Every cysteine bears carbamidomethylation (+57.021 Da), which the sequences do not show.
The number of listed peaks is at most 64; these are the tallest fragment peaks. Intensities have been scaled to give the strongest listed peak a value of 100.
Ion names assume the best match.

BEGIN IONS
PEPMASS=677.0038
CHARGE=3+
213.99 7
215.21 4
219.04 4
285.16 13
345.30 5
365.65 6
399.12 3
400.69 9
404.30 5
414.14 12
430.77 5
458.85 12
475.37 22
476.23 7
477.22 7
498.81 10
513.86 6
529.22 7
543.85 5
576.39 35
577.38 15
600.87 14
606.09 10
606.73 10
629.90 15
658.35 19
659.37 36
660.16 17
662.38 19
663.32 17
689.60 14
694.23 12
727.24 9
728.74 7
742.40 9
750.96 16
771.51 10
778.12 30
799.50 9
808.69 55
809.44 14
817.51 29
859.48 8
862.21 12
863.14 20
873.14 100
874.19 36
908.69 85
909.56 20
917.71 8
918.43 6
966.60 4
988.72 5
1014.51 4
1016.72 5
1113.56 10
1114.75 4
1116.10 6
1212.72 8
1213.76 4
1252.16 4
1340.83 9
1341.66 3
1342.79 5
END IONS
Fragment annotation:
285.16	b3
345.30	y5++
414.14	b4
458.85	y7++
475.37	y3
476.23	y3 M+1
498.81	b9-H2O++
529.22	b5
576.39	y4
577.38	y4 M+1
606.73	b11++
629.90	y10++
689.60	y5
750.96	y12++
771.51	b7
778.12	b14++
799.50	y6-H2O or y13-H2O++
808.69	y13++
817.51	y6
862.21	b15-H2O++
873.14	y14++
908.69	y15++
1014.51	b9
1113.56	b10
1114.75	b10 M+1
1212.72	b11
1213.76	b11 M+1
1340.83	b12
1341.66	b12 M+1
Suggested sequence: [Carbamyl]-GLAEDIENEVVQITWNR
Confidence: fair, 75%
Observed mass: 2027.990 Da

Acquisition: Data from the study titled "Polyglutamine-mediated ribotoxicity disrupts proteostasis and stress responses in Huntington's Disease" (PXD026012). The study covers Homo sapiens and Mus musculus. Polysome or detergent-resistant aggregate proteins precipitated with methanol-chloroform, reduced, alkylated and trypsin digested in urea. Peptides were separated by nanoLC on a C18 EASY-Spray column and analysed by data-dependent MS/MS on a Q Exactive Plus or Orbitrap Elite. Experimental condition: method: CID, ion trap MS/MS peak list (MaxQuant). The digest was prepared with trypsin. Fragment masses are of low resolution, good to about 0.5 m/z.